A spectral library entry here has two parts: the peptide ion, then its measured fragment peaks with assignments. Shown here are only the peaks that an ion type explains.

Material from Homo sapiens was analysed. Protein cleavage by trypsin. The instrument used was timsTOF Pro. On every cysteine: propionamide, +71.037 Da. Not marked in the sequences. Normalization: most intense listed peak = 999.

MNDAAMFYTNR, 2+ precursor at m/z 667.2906
{361.12, 312} (b3)
{390.21, 281} (y3)
{553.27, 360} (y4)
{700.34, 681} (y5)
{831.39, 999} (y6)
{902.42, 718} (y7)
{973.45, 183} (y8)
{1088.48, 223} (y9)
Assignment confidence: 99%

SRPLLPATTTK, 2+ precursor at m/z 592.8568
{227.12, 88} (b2-NH3)
{248.16, 219} (y2)
{270.14, 113} (internal PAT)
{331.20, 104} (y3-H2O)
{349.21, 204} (y3)
{450.26, 64} (y4)
{471.29, 73} (y9^2+)
{539.37, 464} (a5)
{550.34, 86} (b5-NH3)
{567.36, 999} (b5)
{583.85, 166} (precursor-H2O^2+)
{600.33, 64} (y6-H2O)
{618.34, 723} (y6)
{731.42, 138} (y7)
{735.45, 506} (b7)
{808.51, 341} (a8)
{818.49, 261} (b8-H2O)
{836.49, 278} (b8)
{909.55, 334} (a9)
{919.53, 240} (b9-H2O)
{937.55, 447} (b9)
{941.57, 391} (y9)
{1010.60, 70} (a10)
{1038.60, 248} (b10)
Assignment confidence: 99%

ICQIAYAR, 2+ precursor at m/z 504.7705
{229.13, 48} (y2-NH3)
{260.14, 124} (a2)
{288.14, 63} (b2)
{388.20, 36} (a3)
{392.20, 72} (y3-NH3)
{399.17, 47} (b3-NH3)
{409.23, 129} (y3)
{416.20, 96} (b3)
{439.71, 39} (y7-NH3^2+)
{463.23, 51} (y4-NH3)
{480.26, 537} (y4)
{487.24, 39} (internal CQIA)
{576.32, 57} (y5-NH3)
{593.34, 755} (y5)
{704.38, 245} (y6-NH3)
{721.40, 999} (y6)
{878.42, 84} (y7-NH3)
{895.45, 640} (y7)
Assignment confidence: 99%